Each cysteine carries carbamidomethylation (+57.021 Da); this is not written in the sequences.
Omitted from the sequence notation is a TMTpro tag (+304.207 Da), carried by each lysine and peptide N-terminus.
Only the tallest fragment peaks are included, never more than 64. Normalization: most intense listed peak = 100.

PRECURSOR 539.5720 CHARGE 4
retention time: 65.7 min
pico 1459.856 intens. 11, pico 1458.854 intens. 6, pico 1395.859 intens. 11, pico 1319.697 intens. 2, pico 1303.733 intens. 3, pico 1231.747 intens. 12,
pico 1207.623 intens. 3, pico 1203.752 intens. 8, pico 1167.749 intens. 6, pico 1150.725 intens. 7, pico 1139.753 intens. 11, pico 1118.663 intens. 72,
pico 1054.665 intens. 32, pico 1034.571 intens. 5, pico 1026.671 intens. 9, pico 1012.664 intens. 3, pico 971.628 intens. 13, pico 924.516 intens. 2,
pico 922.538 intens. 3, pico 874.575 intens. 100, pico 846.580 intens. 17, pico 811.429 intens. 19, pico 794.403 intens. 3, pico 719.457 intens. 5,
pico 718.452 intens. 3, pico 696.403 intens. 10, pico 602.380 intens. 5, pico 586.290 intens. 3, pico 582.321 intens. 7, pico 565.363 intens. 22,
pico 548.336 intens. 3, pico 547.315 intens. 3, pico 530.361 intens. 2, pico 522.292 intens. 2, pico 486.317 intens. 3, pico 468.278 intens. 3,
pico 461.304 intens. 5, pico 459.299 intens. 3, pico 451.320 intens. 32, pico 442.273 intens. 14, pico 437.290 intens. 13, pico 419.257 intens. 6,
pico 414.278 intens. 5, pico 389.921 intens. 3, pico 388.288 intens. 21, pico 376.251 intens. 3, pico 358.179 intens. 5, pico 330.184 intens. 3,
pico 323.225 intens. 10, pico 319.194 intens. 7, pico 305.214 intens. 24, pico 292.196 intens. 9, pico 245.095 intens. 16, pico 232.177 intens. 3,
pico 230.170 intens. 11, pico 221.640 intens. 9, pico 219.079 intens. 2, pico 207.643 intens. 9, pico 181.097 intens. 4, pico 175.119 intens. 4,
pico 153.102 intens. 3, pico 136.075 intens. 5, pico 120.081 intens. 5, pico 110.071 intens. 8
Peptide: HKPM[Oxidation]LIDMNK, more likely than not, 80%; else HKP[Oxidation]MLIDMNK, less likely, 10%
Organism: Mus musculus
Neutral mass: 2154.259 Da
Fragment ions (best match):
- 110.071: imm H
- 221.640: b1^2
- 245.095: internal PM[Oxidation]
- 292.196: b2^3
- 305.214: whole tag
- 358.179: internal PM[Oxidation]L
- 414.278: a1
- 442.273: b1
- 451.320: y1
- 486.317: b3^2
- 530.361: internal KP
- 548.336: y2-NH3
- 565.363: y2
- 586.290: internal PM[Oxidation]LID
- 696.403: y3
- 794.403: y4-NH3
- 811.429: y4
- 846.580: a2
- 874.575: b2
- 924.516: y5
- 971.628: b3
- 1054.665: b4-CH4SO
- 1118.663: b4
- 1167.749: b5-CH4SO
- 1203.752: a5
- 1231.747: b5
- 1395.859: b7-CH4SO
- 1459.856: b7

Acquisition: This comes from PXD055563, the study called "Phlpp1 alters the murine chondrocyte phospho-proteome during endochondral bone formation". Material from Mus musculus was analysed. Recorded for this sample: material: chondrocytes; extract: total protein (unenriched); fraction: 05. The peptides come from proteins digested with trypsin. The mass spectrometer was Orbitrap Fusion Lumos.